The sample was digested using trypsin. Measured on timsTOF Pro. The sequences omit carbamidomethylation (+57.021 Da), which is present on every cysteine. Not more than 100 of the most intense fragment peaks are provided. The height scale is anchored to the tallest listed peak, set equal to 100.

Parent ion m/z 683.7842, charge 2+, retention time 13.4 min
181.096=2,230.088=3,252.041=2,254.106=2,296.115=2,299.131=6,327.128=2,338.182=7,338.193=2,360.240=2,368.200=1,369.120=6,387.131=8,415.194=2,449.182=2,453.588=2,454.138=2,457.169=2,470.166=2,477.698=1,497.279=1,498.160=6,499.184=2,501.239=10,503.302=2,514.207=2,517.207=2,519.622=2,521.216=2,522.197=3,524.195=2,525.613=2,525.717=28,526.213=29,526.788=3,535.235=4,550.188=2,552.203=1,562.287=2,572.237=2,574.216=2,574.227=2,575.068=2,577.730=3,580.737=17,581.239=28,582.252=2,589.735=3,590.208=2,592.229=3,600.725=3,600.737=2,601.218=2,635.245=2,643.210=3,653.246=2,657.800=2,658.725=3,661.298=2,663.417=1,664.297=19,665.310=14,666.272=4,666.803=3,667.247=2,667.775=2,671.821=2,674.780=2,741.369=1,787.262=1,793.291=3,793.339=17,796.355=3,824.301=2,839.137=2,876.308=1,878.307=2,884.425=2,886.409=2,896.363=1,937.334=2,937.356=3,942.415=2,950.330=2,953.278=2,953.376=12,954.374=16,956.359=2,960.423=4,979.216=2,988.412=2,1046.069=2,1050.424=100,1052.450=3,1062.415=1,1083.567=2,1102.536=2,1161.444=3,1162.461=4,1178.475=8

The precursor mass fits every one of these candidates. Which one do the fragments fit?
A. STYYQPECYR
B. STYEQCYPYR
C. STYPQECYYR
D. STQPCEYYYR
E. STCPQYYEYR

Answer: D

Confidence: confident, 99%
Assignments:
mz,ion
299.13,b3-H2O
327.13,int(YY)
338.18,y2
369.12,int(PCE-H2O)
387.13,int(PCE)
501.24,y3
517.21,y7-NH3^2+
525.72,y7^2+
526.21,y7^2+ 13C
550.19,int(PCEY)
574.23,b5
580.74,y8-H2O^2+
581.24,y8-NH3^2+
589.74,y8^2+
664.30,y4
674.78,parent-H2O^2+
793.34,y5
876.31,int(PCEYYY)
953.38,y6
1050.42,y7
1161.44,y8-NH3
1178.48,y8